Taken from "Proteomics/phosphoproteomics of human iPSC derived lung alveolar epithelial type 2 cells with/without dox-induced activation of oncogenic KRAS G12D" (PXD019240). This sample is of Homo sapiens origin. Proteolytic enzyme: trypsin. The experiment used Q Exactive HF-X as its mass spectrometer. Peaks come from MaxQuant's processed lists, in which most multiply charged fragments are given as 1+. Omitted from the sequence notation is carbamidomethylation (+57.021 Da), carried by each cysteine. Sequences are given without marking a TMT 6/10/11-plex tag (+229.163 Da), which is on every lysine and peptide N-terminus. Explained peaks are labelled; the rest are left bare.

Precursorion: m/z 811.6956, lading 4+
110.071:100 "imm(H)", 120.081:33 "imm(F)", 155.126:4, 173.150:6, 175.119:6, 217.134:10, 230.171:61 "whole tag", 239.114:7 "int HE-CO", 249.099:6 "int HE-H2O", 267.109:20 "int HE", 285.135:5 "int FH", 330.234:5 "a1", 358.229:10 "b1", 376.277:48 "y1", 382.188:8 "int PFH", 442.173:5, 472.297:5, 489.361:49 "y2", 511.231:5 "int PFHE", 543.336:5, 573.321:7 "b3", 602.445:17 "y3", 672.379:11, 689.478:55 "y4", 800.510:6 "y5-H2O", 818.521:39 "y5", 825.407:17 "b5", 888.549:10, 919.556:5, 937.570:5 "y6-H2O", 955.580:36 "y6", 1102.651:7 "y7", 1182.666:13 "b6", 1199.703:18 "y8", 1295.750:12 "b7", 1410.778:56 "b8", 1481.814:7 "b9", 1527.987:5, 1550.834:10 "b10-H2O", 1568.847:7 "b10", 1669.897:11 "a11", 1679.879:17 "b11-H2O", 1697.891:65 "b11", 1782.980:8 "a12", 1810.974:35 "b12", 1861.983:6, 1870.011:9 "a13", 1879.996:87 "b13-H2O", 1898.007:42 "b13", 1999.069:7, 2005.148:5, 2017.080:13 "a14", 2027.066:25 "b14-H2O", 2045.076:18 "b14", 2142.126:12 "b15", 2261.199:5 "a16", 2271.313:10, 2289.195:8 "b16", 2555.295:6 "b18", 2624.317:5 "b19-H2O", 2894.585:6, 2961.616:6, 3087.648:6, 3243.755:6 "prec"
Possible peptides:
* QSQHDKIDASELSFPFHESILK, very strong, 99%
Modifications: only the fixed ones
Molecular formula: C138[13C]12H234N33[15N]3O43
Precursor error: -0.3 ppm
Matched intensity: 90%
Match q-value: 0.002
Protein match: Lamina-associated polypeptide 2, isoform alpha (TMPO, P42166)
Position in protein: 479-500
Protein's organism: Homo sapiens
Residues the ladder does not order: S2-Q3, H4-D5